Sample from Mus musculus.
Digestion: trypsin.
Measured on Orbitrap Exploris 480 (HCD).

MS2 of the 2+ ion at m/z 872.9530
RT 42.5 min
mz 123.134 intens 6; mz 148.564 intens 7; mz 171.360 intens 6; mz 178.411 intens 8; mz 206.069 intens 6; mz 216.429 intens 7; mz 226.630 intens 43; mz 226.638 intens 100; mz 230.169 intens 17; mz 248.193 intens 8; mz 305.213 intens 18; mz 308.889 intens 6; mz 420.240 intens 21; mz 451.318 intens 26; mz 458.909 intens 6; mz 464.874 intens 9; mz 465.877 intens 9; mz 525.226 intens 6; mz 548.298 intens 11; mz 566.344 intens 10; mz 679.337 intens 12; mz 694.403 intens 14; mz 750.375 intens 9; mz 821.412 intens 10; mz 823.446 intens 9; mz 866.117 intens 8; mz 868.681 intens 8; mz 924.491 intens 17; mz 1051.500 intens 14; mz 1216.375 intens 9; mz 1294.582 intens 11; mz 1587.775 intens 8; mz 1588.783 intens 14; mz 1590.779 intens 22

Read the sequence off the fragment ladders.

Precursor m/z = 872.9530, charge = 2+, neutral mass = 1743.891 Da.

The y ladder begins at 19.018 (water plus a proton) and is read from the C-terminus:
y1 451.318: +432.300 = K(+304.21)
y2 566.344: +115.026 = D
y3 694.403: +128.059 = Q
y4 823.446: +129.043 = E
y5 924.491: +101.045 = T
From the end of the y ladder to the whole peptide (MH+): 820.41 = a gap that this step does not resolve

b ladder from the N-terminus, baseline proton = 1.007:
b1 420.240: +419.233 = D with the terminal +304.21
b2 548.298: +128.058 = Q
b3 679.337: +131.039 = M
b4 750.375: +71.038 = A
b5 821.412: +71.037 = A
b7 1051.500: +230.088 = possibly E + T (order not shown)
b9 1294.582: +243.082 = possibly D + Q, or E + N, or G + W (order not shown)
From the final b ion to the whole peptide (MH+ minus water): 432.31 = K(+304.21)

(tmtpro)-DQMAATEQDK(tmtpro) is the matched peptide, and its calculated mass is 1743.896 Da.

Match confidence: 99%
Fragment matches: 305.21 tag ion; 420.24 b1+; 451.32 y1+; 548.30 b2+; 566.34 y2+; 679.34 b3+; 694.40 y3+; 750.38 b4+; 821.41 b5+; 823.45 y4+; 924.49 y5+; 1051.50 b7+; 1294.58 b9+